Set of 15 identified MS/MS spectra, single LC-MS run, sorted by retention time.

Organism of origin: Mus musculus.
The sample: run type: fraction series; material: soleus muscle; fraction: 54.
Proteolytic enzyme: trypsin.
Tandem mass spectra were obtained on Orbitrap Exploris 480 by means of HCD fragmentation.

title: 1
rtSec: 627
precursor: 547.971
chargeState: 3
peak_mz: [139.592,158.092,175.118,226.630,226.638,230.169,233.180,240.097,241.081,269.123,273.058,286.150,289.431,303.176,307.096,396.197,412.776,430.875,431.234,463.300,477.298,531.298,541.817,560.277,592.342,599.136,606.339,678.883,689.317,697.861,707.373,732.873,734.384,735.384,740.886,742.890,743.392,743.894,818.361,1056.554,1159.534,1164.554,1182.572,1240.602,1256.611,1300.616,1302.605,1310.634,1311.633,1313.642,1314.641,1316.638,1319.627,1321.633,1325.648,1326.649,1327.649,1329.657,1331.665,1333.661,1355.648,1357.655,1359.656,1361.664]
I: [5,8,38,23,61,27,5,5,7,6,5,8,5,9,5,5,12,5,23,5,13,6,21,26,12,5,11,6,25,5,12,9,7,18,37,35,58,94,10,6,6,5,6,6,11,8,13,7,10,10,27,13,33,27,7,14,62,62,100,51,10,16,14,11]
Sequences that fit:
* (tmtpro)-SK(tmtpro)EEEQQR | 99%
Molecular formula: C56[13C]14H118N16[15N]4O24 | Cleavages seen: 6 of 7 | Precursor neutral mass: 1640.891 Da
Peak annotations:
175.118 y1
303.176 y2
431.234 y3
560.277 y4
689.317 y5
818.361 y6
412.776 b2²⁺
477.298 b3²⁺
541.817 b4²⁺
606.339 b5²⁺
158.092 y1-NH3
286.150 y2-NH3

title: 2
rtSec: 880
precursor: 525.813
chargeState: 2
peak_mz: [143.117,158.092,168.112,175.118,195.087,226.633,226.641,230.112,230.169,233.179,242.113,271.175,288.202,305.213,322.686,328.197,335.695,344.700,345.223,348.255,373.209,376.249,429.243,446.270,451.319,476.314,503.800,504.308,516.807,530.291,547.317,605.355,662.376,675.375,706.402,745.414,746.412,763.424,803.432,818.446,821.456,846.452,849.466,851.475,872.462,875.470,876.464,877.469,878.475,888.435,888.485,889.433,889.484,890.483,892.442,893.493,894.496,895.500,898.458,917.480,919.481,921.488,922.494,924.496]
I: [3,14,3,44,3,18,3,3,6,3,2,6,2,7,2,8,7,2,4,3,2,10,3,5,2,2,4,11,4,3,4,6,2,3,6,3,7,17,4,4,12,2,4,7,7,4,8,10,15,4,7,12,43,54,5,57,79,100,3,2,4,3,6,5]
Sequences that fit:
* (tmtpro)-AQTTGLR | 99%
Molecular formula: C38[13C]7H80N12[15N]2O14 | Cleavages seen: 6 of 6 | Precursor neutral mass: 1049.611 Da
Peak annotations:
175.118 y1
288.202 y2
345.223 y3
446.270 y4
547.317 y5
675.375 y6
376.249 b1
504.308 b2
605.355 b3
706.402 b4
763.424 b5
158.092 y1-NH3
271.175 y2-NH3
328.197 y3-NH3
429.243 y4-NH3
530.291 y5-NH3
745.414 b5-H2O
348.255 a1
476.314 a2
516.807 p-H2O²⁺
373.209 internal-TTGL
305.213 cleaved tag

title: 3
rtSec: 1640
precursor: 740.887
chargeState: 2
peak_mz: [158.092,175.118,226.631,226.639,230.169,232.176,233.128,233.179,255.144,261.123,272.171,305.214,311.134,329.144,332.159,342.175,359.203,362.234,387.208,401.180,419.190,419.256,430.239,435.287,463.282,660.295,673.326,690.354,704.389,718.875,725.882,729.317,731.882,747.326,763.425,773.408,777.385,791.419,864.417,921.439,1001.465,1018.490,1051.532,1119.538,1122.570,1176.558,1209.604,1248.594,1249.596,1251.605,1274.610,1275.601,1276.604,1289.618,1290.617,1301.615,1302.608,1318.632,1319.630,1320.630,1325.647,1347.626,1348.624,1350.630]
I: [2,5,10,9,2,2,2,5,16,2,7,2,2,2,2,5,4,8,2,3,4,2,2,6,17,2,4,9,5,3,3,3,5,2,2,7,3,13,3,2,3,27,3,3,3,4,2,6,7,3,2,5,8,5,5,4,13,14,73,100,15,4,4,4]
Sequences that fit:
* (tmtpro)-GTPGSSPYASPR | 99%
Molecular formula: C58[13C]7H102N16[15N]2O21 | Cleavages seen: 10 of 11 | Precursor neutral mass: 1479.759 Da
Peak annotations:
175.118 y1
272.171 y2
359.203 y3
430.239 y4
690.354 y6
777.385 y7
864.417 y8
921.439 y9
1018.490 y10
1119.538 y11
362.234 b1
463.282 b2
704.389 b5
791.419 b6
1051.532 b8
1122.570 b9
1209.604 b10
158.092 y1-NH3
255.144 y2-NH3
342.175 y3-NH3
673.326 y6-NH3
1001.465 y10-NH3
773.408 b6-H2O
435.287 a2
763.425 a6
731.882 p-H2O²⁺
329.144 internal-PGSS
332.159 internal-PYA
419.190 internal-SPYA
305.214 cleaved tag

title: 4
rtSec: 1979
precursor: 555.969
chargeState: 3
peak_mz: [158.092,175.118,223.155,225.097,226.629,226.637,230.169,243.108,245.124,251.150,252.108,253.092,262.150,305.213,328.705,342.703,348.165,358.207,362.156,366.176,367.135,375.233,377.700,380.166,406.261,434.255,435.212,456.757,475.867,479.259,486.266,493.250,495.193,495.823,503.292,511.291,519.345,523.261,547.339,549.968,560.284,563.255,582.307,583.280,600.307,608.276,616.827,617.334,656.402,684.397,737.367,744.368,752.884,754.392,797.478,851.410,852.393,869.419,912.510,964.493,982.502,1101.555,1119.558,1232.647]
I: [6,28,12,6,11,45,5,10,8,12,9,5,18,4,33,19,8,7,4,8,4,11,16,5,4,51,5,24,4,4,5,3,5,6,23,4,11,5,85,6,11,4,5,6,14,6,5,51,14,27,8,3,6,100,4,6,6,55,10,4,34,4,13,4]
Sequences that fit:
* (tmtpro)-ELHLDHNQISR | 99%
Molecular formula: C65[13C]7H117N21[15N]2O22 | Cleavages seen: 10 of 10 | Precursor neutral mass: 1664.885 Da
Peak annotations:
175.118 y1
262.150 y2
375.233 y3
503.292 y4
617.334 y5
754.392 y6
377.700 y6²⁺
869.419 y7
435.212 y7²⁺
982.502 y8
1119.558 y9
560.284 y9²⁺
1232.647 y10
616.827 y10²⁺
434.255 b1
547.339 b2
684.397 b3
342.703 b3²⁺
797.478 b4
912.510 b5
456.757 b5²⁺
582.307 b7²⁺
158.092 y1-NH3
245.124 y2-NH3
358.207 y3-NH3
486.266 y4-NH3
600.307 y5-NH3
737.367 y6-NH3
851.410 y7-H2O
852.393 y7-NH3
964.493 y8-H2O
1101.555 y9-H2O
406.261 a1
519.345 a2
656.402 a3
549.968 p-H2O³⁺
223.155 internal-LH-CO
225.097 internal-DH-CO
243.108 internal-NQ
251.150 internal-LH
252.108 internal-HN
253.092 internal-DH
366.176 internal-HLD
367.135 internal-DHN
380.166 internal-HNQ
479.259 internal-LHLD
493.250 internal-HNQI
495.193 internal-DHNQ
305.213 cleaved tag

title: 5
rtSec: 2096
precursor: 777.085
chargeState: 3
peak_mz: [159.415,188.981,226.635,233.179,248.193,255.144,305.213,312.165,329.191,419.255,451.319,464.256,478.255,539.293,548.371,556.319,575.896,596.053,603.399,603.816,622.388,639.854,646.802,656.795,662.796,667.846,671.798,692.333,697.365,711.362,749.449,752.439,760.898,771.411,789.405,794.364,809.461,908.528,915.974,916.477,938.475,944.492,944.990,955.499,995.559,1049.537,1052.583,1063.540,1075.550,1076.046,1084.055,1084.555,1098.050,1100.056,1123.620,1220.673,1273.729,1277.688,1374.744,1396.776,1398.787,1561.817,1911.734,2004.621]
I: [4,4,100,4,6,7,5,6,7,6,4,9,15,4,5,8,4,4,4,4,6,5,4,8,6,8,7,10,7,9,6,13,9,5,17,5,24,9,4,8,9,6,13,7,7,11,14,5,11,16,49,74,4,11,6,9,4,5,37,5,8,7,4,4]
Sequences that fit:
* (tmtpro)-HGNRGEPGPAGSVGPVGAVGPR | 99%
Molecular formula: C93[13C]7H162N32[15N]2O30 | Cleavages seen: 12 of 21 | Precursor neutral mass: 2328.233 Da
Peak annotations:
329.191 y3
556.319 y6
752.439 y8
809.461 y9
908.528 y10
995.559 y11
1052.583 y12
1123.620 y13
1220.673 y14
1374.744 y16
944.492 y21²⁺
955.499 b6
478.255 b6²⁺
603.816 b9²⁺
667.846 b11²⁺
711.362 b12²⁺
760.898 b13²⁺
789.405 b14²⁺
915.974 b17²⁺
255.144 y2-NH3
312.165 y3-NH3
539.293 y6-NH3
938.475 b6-NH3
771.411 p-NH3³⁺
305.213 cleaved tag
916.477 b17²⁺+i
944.990 y21²⁺+i

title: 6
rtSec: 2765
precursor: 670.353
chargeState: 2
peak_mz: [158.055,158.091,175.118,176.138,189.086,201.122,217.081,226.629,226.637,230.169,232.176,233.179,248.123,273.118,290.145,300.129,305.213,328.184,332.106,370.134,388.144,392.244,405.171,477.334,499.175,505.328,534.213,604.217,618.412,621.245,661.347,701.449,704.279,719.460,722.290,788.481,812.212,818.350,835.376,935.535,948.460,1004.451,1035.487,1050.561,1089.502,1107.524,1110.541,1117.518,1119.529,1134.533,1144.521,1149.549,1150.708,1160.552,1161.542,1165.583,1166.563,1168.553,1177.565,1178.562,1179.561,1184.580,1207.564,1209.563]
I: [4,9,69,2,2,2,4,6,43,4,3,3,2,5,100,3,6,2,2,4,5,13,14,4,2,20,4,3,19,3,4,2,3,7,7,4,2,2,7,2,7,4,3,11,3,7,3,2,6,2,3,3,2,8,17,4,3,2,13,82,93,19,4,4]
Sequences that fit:
* (tmtpro)-SLLTSEDDR | 99%
Molecular formula: C49[13C]7H95N13[15N]2O22 | Cleavages seen: 8 of 8 | Precursor neutral mass: 1338.691 Da
Peak annotations:
175.118 y1
290.145 y2
405.171 y3
534.213 y4
621.245 y5
722.290 y6
835.376 y7
948.460 y8
392.244 b1
505.328 b2
618.412 b3
719.460 b4
935.535 b6
1050.561 b7
1165.583 b8
158.091 y1-NH3
273.118 y2-NH3
388.144 y3-NH3
604.217 y5-NH3
704.279 y6-H2O
818.350 y7-NH3
701.449 b4-H2O
788.481 b5-H2O
477.334 a2
661.347 p-H2O²⁺
189.086 internal-TS
217.081 internal-SE
332.106 internal-SED
305.213 cleaved tag

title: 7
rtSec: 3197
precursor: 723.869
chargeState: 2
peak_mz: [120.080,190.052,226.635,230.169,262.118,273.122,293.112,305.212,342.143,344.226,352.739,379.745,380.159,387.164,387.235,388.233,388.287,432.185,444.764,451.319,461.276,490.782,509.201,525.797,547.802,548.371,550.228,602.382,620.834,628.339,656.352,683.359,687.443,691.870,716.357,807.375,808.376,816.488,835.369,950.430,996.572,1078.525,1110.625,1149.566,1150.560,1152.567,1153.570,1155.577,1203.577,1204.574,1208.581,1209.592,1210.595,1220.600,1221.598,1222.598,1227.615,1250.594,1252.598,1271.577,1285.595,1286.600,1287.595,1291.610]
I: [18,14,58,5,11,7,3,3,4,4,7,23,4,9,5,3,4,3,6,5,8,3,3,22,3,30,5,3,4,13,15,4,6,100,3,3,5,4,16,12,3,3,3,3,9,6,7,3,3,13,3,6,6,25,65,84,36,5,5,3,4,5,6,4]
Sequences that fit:
* (ac)-M(ox)FNYERPK(tmtpro) | 90%
Molecular formula: C59[13C]7H100N14[15N]2O18S | Cleavages seen: 5 of 7 | Precursor neutral mass: 1445.723 Da
Peak annotations:
451.319 y1
548.371 y2
996.572 y5
1110.625 y6
190.052 b1
687.443 y3-NH3
816.488 y4-NH3
620.834 y7-NH3²⁺
273.122 b2-CH4SO
387.164 b3-CH4SO
550.228 b4-CH4SO
835.369 b6-CH4SO
691.870 p-CH4SO²⁺
120.080 Imm-F
305.212 cleaved tag

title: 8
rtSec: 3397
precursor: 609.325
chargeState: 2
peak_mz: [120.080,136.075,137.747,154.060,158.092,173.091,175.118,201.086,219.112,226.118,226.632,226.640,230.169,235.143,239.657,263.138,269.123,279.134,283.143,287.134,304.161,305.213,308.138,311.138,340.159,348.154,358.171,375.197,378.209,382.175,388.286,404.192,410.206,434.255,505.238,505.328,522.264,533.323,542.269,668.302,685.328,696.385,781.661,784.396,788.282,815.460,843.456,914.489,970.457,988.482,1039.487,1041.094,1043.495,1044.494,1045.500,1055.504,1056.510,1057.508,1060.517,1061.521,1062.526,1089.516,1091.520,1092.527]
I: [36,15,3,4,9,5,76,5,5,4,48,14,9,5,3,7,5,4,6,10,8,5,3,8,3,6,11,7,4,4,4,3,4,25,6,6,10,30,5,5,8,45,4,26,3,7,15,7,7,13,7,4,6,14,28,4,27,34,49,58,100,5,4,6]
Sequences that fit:
* (tmtpro)-EVYFAER | 99%
Molecular formula: C50[13C]7H85N11[15N]2O16 | Cleavages seen: 6 of 6 | Precursor neutral mass: 1216.635 Da
Peak annotations:
175.118 y1
304.161 y2
375.197 y3
522.264 y4
685.328 y5
784.396 y6
434.255 b1
533.323 b2
696.385 b3
843.456 b4
914.489 b5
158.092 y1-NH3
287.134 y2-NH3
358.171 y3-NH3
505.238 y4-NH3
668.302 y5-NH3
505.328 a2
815.460 a4
348.154 internal-FAE
382.175 internal-YFA
410.206 internal-VYF
120.080 Imm-F
136.075 Imm-Y
305.213 cleaved tag

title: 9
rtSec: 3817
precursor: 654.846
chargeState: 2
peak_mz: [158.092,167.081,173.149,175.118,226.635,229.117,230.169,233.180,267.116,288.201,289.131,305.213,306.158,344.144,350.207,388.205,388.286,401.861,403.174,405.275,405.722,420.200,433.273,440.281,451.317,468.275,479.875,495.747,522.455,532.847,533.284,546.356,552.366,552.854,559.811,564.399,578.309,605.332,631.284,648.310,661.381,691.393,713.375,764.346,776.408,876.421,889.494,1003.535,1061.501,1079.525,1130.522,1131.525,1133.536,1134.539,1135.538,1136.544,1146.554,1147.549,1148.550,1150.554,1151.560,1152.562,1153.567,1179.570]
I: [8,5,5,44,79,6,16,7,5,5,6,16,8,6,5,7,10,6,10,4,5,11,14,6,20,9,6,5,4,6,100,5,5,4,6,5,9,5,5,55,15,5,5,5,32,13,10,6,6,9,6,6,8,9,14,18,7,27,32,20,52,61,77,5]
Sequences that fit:
* (tmtpro)-QLDDLNMR | 99%
Molecular formula: C48[13C]7H94N14[15N]2O18S | Cleavages seen: 7 of 7 | Precursor neutral mass: 1307.677 Da
Peak annotations:
175.118 y1
306.158 y2
420.200 y3
533.284 y4
648.310 y5
876.421 y7
433.273 b1
546.356 b2
661.381 b3
776.408 b4
889.494 b5
1003.535 b6
158.092 y1-NH3
289.131 y2-NH3
403.174 y3-NH3
631.284 y5-NH3
405.275 a1
344.144 internal-LDD
305.213 cleaved tag

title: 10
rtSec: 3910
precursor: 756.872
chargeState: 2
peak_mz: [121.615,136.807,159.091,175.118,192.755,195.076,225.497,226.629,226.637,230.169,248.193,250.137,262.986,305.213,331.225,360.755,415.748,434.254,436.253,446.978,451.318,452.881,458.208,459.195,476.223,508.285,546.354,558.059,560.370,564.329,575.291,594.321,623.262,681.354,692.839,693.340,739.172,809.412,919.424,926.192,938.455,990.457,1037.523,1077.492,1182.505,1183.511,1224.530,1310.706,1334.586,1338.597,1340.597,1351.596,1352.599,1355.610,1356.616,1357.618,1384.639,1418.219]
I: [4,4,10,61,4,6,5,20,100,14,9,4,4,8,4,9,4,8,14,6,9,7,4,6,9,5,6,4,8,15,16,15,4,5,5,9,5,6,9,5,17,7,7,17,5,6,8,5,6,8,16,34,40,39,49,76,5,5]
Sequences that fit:
* (tmtpro)-MSASQEVWDR | 99%
Molecular formula: C58[13C]7H102N16[15N]2O21S | Cleavages seen: 8 of 9 | Precursor neutral mass: 1511.729 Da
Peak annotations:
175.118 y1
476.223 y3
575.291 y4
919.424 y7
990.457 y8
1077.492 y9
436.253 b1
594.321 b3
681.354 b4
809.412 b5
938.455 b6
1037.523 b7
458.208 y3-H2O
459.195 y3-NH3
159.091 Imm-W
305.213 cleaved tag

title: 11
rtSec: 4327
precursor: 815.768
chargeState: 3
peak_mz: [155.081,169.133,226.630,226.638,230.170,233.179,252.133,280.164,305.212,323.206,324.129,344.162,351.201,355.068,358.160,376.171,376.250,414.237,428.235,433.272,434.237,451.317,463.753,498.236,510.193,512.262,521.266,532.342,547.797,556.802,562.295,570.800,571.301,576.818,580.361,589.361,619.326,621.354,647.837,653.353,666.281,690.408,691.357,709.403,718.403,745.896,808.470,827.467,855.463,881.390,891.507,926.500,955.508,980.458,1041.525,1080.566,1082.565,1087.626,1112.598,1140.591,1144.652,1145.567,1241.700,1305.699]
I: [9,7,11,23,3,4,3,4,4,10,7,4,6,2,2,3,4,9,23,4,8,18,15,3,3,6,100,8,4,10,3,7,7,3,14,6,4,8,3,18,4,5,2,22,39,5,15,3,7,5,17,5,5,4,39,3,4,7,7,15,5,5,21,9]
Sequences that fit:
* (tmtpro)-AGVGEHADVPGPVM(ox)VEEK(tmtpro) | 99%
Molecular formula: C94[13C]14H175N23[15N]4O34S | Cleavages seen: 16 of 17 | Precursor neutral mass: 2444.282 Da
Peak annotations:
451.317 y1
580.361 y2
709.403 y3
808.470 y4
955.508 y5
1305.699 y9
653.353 y9²⁺
376.250 b1
433.272 b2
532.342 b3
589.361 b4
718.403 b5
855.463 b6
428.235 b6²⁺
926.500 b7
463.753 b7²⁺
1041.525 b8
521.266 b8²⁺
1140.591 b9
570.800 b9²⁺
619.326 b10²⁺
647.837 b11²⁺
745.896 b13²⁺
891.507 y5-CH4SO
1087.626 y7-CH4SO
1144.652 y8-CH4SO
1241.700 y9-CH4SO
621.354 y9-CH4SO²⁺
512.262 b8-H2O²⁺
690.408 a5
827.467 a6
1112.598 a9
155.081 internal-PG
252.133 internal-PGP
324.129 internal-GEH
344.162 internal-PVM(ox)
351.201 internal-VPGP
358.160 internal-VEE
498.236 internal-PGPVM(ox)
305.212 cleaved tag
571.301 b9²⁺+i

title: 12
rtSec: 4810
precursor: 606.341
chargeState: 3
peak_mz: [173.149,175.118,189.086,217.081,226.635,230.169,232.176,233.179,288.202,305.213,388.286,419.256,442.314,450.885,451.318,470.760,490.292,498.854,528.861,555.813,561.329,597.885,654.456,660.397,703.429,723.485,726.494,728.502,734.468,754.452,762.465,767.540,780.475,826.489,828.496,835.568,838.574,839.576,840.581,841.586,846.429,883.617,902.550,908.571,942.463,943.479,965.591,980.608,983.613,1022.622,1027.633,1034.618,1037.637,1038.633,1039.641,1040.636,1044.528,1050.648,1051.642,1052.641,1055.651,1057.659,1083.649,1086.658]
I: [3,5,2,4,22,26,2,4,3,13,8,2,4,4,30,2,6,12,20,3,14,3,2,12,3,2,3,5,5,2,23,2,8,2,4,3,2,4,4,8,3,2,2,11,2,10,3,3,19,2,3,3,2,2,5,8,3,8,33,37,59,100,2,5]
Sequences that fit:
* (tmtpro)-NAAVLTPSENVEIR | 90%
Molecular formula: C72[13C]7H134N20[15N]2O26 | Cleavages seen: 9 of 13 | Precursor neutral mass: 1816.001 Da
Peak annotations:
175.118 y1
288.202 y2
846.429 y7
943.479 y8
1044.528 y9
419.256 b1
490.292 b2
561.329 b3
660.397 b4
305.213 cleaved tag

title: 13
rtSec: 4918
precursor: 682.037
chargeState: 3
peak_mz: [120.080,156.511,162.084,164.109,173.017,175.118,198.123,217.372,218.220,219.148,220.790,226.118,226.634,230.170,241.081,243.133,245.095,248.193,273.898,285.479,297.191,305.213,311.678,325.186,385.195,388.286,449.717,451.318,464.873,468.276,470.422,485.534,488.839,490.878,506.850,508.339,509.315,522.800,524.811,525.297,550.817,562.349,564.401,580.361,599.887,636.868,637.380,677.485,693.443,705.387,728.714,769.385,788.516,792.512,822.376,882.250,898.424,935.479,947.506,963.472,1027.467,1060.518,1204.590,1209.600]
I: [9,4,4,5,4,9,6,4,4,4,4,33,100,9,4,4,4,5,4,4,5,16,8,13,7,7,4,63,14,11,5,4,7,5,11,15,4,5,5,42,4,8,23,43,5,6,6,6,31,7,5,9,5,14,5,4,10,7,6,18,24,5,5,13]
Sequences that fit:
* (tmtpro)-YGPM(ox)EEPQVIEK(tmtpro) | 90%
Molecular formula: C79[13C]14H148N16[15N]4O28S | Cleavages seen: 9 of 11 | Precursor neutral mass: 2043.089 Da
Peak annotations:
451.318 y1
580.361 y2
693.443 y3
792.512 y4
509.315 y6²⁺
468.276 b1
525.297 b2
769.385 b4
898.424 b5
1027.467 b6
562.349 y2-H2O
705.387 b4-CH4SO
963.472 b6-CH4SO
1060.518 b7-CH4SO
325.186 internal-PQV
305.213 cleaved tag

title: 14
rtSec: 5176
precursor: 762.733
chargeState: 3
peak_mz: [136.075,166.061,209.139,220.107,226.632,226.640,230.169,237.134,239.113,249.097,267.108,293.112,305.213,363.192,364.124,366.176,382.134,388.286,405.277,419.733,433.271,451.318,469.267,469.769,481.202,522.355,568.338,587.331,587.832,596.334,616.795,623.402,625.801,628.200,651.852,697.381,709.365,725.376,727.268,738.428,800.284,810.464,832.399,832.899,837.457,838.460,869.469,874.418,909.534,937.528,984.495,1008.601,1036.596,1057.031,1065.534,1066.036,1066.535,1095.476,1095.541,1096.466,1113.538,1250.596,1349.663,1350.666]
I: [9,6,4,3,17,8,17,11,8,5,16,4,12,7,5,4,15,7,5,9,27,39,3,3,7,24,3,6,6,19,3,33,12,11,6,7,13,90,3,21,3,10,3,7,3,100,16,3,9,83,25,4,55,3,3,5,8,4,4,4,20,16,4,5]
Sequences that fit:
* (tmtpro)-QYELVVHEDMDTAK(tmtpro) | 99%
Molecular formula: C88[13C]14H162N20[15N]4O32S | Cleavages seen: 13 of 13 | Precursor neutral mass: 2285.177 Da
Peak annotations:
451.318 y1
522.355 y2
623.402 y3
738.428 y4
869.469 y5
984.495 y6
1113.538 y7
1250.596 y8
625.801 y8²⁺
1349.663 y9
433.271 b1
596.334 b2
725.376 b3
838.460 b4
937.528 b5
1036.596 b6
587.331 b7²⁺
651.852 b8²⁺
709.365 b9²⁺
832.399 b11²⁺
616.795 y8-H2O²⁺
405.277 a1
568.338 a2
697.381 a3
810.464 a4
909.534 a5
1008.601 a6
209.139 internal-VH-CO
237.134 internal-VH
239.113 internal-HE-CO
249.097 internal-HE-H2O
267.108 internal-HE
293.112 internal-YE
364.124 internal-HED-H2O
366.176 internal-VHE
382.134 internal-HED
481.202 internal-VHED
136.075 Imm-Y
305.213 cleaved tag
587.832 b7²⁺+i
1350.666 y9+i

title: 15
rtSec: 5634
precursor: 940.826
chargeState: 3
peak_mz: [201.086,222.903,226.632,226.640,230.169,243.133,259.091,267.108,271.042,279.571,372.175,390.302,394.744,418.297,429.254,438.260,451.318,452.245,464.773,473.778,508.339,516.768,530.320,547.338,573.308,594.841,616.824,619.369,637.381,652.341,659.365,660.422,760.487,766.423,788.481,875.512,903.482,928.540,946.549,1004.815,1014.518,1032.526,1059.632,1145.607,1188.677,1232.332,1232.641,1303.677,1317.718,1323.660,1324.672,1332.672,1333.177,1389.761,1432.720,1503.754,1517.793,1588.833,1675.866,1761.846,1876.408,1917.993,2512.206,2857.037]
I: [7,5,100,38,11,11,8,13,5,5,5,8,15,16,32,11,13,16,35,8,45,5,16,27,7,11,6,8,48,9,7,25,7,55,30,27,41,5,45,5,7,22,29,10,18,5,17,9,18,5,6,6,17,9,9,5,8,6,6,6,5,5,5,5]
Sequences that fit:
* (tmtpro)-LELQSALEEAEASLEHEEGK(tmtpro) | 99%
Molecular formula: C109[13C]14H200N26[15N]4O44 | Cleavages seen: 19 of 19 | Precursor neutral mass: 2819.456 Da
Peak annotations:
451.318 y1
508.339 y2
637.381 y3
766.423 y4
903.482 y5
452.245 y5²⁺
1032.526 y6
516.768 y6²⁺
1145.607 y7
573.308 y7²⁺
1232.641 y8
616.824 y8²⁺
1303.677 y9
652.341 y9²⁺
1432.720 y10
1503.754 y11
1761.846 y13
418.297 b1
547.338 b2
660.422 b3
788.481 b4
875.512 b5
946.549 b6
1059.632 b7
1188.677 b8
1317.718 b9
1517.793 b11
1588.833 b12
1675.866 b13
1917.993 b15
619.369 y3-H2O
1014.518 y6-H2O
928.540 b6-H2O
390.302 a1
760.487 a4
201.086 internal-EA
243.133 internal-EL
259.091 internal-EE
267.108 internal-EH
372.175 internal-LEE